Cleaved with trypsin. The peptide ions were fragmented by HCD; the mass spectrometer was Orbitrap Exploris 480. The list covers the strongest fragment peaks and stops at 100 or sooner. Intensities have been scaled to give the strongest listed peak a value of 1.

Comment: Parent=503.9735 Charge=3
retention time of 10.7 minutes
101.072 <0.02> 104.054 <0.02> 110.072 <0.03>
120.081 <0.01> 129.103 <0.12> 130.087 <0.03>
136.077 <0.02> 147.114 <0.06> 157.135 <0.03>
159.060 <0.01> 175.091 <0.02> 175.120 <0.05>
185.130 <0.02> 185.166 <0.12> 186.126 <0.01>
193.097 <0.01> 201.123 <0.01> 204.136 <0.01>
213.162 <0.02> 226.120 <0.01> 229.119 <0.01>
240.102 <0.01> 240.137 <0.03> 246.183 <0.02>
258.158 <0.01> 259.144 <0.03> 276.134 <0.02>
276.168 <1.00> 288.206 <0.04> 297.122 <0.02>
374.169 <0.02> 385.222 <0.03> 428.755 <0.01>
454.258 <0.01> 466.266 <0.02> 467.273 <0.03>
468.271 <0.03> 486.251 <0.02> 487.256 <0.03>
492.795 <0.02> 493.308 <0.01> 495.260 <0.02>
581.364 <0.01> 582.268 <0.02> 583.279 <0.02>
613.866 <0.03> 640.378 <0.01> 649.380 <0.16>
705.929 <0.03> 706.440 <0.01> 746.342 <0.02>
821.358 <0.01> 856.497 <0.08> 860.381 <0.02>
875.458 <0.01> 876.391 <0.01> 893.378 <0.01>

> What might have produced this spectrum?
VIALEKPQKGEIGK
How sure: 99%

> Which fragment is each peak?
101.072 Q immonium, 129.103 y1-18, 130.087 y1-17, 147.114 y1, 185.166 a2, 186.126 y2-18, 204.136 y2, 213.162 b2, 428.755 y8^2, 486.251 y5-17, 492.795 y9^2, 613.866 y11^2, 640.378 y12-18^2, 649.380 y12^2, 705.929 y13^2, 856.497 y8

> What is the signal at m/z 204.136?
m/z 204.136 corresponds to y2, i.e. the last 2 residues (GK), charge 1+.

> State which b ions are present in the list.
b2.

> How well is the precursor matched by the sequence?
The error is +4.0 ppm relative to the theoretical m/z of 503.9715.

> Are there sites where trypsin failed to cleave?
Uncut after K9; total 1.